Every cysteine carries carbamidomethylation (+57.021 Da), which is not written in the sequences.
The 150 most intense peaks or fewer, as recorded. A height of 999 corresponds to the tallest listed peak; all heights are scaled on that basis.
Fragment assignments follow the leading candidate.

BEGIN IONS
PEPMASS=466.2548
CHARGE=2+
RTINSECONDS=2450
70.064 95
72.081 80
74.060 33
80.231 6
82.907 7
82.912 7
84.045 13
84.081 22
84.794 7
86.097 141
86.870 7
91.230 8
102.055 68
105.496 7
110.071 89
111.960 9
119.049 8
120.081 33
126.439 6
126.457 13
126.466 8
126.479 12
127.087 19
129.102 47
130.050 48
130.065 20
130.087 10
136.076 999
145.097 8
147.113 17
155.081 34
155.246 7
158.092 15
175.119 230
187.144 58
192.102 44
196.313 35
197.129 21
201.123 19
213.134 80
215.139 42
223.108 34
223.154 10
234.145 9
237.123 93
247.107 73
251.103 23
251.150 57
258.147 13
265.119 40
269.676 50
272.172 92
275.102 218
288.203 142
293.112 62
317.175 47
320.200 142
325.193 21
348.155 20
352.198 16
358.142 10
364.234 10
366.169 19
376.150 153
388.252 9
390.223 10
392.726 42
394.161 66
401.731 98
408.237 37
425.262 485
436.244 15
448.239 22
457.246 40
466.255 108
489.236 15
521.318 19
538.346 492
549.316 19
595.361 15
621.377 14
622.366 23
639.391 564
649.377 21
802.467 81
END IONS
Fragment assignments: y1 at 175.12; y2 at 288.20; y3 at 425.26; y4 at 538.35; y4^2 at 269.68; y5 at 639.39; y5^2 at 320.20; y6^2 at 401.73; b1 at 130.05; b2 at 293.11; b3 at 394.16; y1-17 at 158.09; y3-17 at 408.24; y4-17 at 521.32; y5-18 at 621.38; y5-17 at 622.37; y6-18^2 at 392.73; b2-18 at 275.10; b3-18 at 376.15; b4-18 at 489.24; a1 at 102.06; a2 at 265.12; a3 at 366.17; precursor-18^2 at 457.25; precursor^2 at 466.26; TL-28 internal at 187.14; TL-18 internal at 197.13; TL internal at 215.14; LH-28 internal at 223.15; LH internal at 251.15; TLH internal at 352.20; LHL internal at 364.23; immonium T at 74.06; immonium L/I at 86.10; immonium H at 110.07; immonium Y at 136.08
Peptide candidates:
  (ac)-SYTLHLR, probability 0.99
Elemental formula: C42H66N12O12
Calculated monoisotopic mass: 930.4923 Da
Share of listed intensity explained: 78%
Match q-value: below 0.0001
Observed mass: 930.495 Da
Residues whose order the peaks leave open: none

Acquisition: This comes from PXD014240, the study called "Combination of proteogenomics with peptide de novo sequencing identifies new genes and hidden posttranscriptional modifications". The sample was taken from Sordaria macrospora. The sample: strain: R19027 (wild type); genotype: wild type; genome: PRJNA391581; material: mycelium; time: 7 days; medium: BMM liquid medium; method: trypsin digestion, pH 8. Proteolytic enzyme: trypsin.